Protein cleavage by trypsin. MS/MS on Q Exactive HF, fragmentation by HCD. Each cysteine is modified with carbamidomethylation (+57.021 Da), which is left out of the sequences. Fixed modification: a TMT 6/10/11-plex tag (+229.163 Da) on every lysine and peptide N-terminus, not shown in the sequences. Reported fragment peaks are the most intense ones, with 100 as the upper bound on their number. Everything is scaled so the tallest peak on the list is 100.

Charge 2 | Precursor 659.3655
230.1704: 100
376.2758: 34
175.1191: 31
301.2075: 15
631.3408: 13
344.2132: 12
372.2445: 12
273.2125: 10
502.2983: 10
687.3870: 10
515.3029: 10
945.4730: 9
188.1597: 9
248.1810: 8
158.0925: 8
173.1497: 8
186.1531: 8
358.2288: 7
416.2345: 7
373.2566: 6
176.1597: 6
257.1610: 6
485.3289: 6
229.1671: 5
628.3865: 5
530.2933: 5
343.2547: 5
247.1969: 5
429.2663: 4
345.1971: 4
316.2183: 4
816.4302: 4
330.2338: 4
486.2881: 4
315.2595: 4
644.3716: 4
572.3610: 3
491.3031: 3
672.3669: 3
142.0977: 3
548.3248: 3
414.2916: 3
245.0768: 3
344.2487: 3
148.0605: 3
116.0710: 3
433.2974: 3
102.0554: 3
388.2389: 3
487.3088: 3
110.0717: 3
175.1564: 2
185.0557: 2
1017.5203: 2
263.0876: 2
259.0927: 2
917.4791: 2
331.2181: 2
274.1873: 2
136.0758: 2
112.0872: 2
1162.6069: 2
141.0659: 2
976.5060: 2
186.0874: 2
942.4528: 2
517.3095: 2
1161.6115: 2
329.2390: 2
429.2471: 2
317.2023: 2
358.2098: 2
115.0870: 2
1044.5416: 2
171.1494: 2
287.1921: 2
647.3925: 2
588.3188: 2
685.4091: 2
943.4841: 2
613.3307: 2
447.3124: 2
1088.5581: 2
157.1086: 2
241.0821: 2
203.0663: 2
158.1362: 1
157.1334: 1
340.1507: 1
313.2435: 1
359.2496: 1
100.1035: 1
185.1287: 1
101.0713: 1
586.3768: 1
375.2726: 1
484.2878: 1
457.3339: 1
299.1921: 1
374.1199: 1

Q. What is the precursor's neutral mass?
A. M = (m/z − 1.00728) × 2 = 1316.716 Da.

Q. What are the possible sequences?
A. AALSDEEVVR
Confidence: 0.99

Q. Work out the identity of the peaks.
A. 175.1191 is y1, 274.1873 is y2, 373.2566 is y3, 502.2983 is y4, 631.3408 is y5, 1017.5203 is y9, 301.2075 is b1, 372.2445 is b2, 485.3289 is b3, 572.3610 is b4, 687.3870 is b5, 816.4302 is b6, 945.4730 is b7, 1044.5416 is b8, 157.1086 is y1-H2O, 158.0925 is y1-NH3, 257.1610 is y2-NH3, 484.2878 is y4-H2O, 613.3307 is y5-H2O, 273.2125 is a1, 344.2487 is a2, 457.3339 is a3, 917.4791 is a7, 374.1199 is internal-DEE, 102.0554 is immonium E, 112.0872 is immonium R-NH3, 230.1704 is tag ion

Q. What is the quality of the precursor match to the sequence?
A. Theoretical m/z = 659.3642, thus error = +1.9 ppm.

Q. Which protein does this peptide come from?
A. Uncharacterized protein (EHUX00137_LOCUS32540, A0A7S3T5F8), residues 26 to 35.